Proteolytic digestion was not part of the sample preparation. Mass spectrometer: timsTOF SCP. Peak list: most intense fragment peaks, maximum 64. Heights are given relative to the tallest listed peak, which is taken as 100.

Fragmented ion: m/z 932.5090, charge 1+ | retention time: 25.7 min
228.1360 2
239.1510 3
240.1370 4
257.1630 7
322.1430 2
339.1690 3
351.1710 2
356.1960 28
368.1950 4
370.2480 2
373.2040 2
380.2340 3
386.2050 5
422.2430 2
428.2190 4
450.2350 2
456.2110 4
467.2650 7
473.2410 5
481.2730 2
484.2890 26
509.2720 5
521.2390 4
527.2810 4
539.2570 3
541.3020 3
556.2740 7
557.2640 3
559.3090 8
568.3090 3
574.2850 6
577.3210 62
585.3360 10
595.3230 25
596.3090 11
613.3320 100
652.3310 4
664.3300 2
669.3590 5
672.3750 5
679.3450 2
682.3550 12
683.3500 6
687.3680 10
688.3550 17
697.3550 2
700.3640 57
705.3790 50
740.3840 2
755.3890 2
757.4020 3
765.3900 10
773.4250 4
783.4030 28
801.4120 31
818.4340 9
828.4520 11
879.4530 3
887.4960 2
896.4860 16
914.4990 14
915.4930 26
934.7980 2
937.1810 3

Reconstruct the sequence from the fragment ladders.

Since the precursor at m/z 932.5090 has charge 1+, its neutral mass is 931.502 Da.

The b series is read from the N-terminus and starts from a proton (1.007):
b2 228.1360: +227.1287 = possibly A + R, or L/I + N, or Q + V (order not shown)
b3 356.1960: +128.0600 = Q
b4 484.2890: +128.0930 = K
b5 613.3320: +129.0430 = E
b6 700.3640: +87.0320 = S
b7 801.4120: +101.0480 = T
Interval from the last b ion to the full peptide (MH+ less H2O): 113.09 = L/I

What the steps support is {227.1287}QKESTL; they leave the rest open. Read L as L or I.

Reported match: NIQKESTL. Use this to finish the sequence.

227.1287 Da is NI, whose residues add up to 227.127.
The peptide's calculated mass is 931.497 Da.

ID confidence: 0.99
Peak identities: 228.1360 is b2, 257.1630 is int QK, 356.1960 is b3, 368.1950 is int QKE-H2O, 370.2480 is int IQK, 386.2050 is int QKE, 467.2650 is b4-NH3, 473.2410 is int QKES, 484.2890 is b4, 559.3090 is y5-H2O, 577.3210 is y5, 585.3360 is a5, 595.3230 is b5-H2O, 596.3090 is b5-NH3, 613.3320 is b5, 672.3750 is a6, 682.3550 is b6-H2O, 683.3500 is b6-H2O isotope, 687.3680 is y6-H2O, 688.3550 is y6-NH3, 700.3640 is b6, 705.3790 is y6, 773.4250 is a7, 783.4030 is b7-H2O, 801.4120 is b7, 914.4990 is precursor-H2O